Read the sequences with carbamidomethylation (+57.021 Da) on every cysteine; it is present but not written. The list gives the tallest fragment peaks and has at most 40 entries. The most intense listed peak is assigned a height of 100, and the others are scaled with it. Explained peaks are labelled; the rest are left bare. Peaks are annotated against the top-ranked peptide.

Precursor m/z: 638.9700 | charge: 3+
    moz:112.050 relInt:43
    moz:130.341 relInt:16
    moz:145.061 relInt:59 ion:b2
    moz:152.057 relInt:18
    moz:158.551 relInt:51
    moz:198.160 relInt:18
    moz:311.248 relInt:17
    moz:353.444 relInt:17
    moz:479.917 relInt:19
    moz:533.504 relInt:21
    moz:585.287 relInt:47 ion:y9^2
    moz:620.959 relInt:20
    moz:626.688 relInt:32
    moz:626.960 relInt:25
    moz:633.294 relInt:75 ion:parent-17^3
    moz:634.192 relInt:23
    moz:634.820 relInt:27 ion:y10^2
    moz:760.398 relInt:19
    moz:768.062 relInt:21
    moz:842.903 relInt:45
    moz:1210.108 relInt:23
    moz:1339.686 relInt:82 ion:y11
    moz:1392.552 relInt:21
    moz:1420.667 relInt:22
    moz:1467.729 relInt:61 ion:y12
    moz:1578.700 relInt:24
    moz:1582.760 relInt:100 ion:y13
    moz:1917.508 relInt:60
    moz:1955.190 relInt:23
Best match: SGSTDQAVRDQFNSM(+15.99)KK (probable, 90%)
Monoisotopic mass: 1913.8901 Da | Cleavages seen: 6 of 16 | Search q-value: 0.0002 | Residues the ladder does not order: S1-G2, S3-T4, R9-K17

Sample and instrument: The sample originates from Escherichia coli. Experimental condition: strain: chi1488 (minicell-producing); material: minicells (cell poles); extract: anti-GFP pull-down of MS2-GFP-bound RNA, on-bead tryptic digest. Peptides were generated by digestion with trypsin. Instrument = Q Exactive Plus. Multiply charged fragments may be listed at their singly charged m/z, since the data were charge-deconvoluted.